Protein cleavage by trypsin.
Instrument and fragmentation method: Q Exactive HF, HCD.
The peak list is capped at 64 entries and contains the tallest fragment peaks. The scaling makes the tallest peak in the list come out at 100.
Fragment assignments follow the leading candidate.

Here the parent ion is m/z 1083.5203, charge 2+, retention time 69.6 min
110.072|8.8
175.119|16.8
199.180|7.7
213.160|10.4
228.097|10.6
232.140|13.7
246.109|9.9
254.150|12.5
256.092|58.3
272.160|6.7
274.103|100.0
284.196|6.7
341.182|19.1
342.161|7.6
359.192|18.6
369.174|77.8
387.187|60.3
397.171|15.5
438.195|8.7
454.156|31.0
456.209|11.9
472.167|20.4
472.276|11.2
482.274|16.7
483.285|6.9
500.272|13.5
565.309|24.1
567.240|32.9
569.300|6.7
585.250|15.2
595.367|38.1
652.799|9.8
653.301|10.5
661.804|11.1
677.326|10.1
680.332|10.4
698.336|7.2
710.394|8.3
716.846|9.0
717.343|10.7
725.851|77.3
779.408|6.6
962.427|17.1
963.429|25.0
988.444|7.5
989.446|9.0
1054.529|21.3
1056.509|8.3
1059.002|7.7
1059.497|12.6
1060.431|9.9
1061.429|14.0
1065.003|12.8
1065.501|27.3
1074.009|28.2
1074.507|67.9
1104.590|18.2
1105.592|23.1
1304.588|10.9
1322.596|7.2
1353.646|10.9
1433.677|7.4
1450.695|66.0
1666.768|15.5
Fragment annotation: 565.309 y4, 680.332 y5 +D, 779.408 y6 +V, 1054.529 y8 +FQ, 1353.646 y11 +PSD, 677.326 y11++, 1450.695 y12 +P, 725.851 y12++, 1666.768 y14 +SE, 274.103 b3 +DGT, 387.187 b4 +L, 500.272 b5 +I, 1433.677 y12-NH3, 716.846 y12-H2O++, 717.343 y12-NH3++, 256.092 b3-H2O, 369.174 b4-H2O, 698.336 b7-H2O, 246.109 a3, 359.192 a4, 472.276 a5, 1074.507 prec-H2O++, 254.150 GTL-H2O internal, 272.160 GTL internal, 397.171 PPSD internal
Top hit: DGTLISEPPSDFQVDRFDK
Posterior probability: 99%
Monoisotopic mass: 2165.0277 Da; Error: -0.8 ppm; Explained intensity: 56%; Precursor neutral mass: 2165.026 Da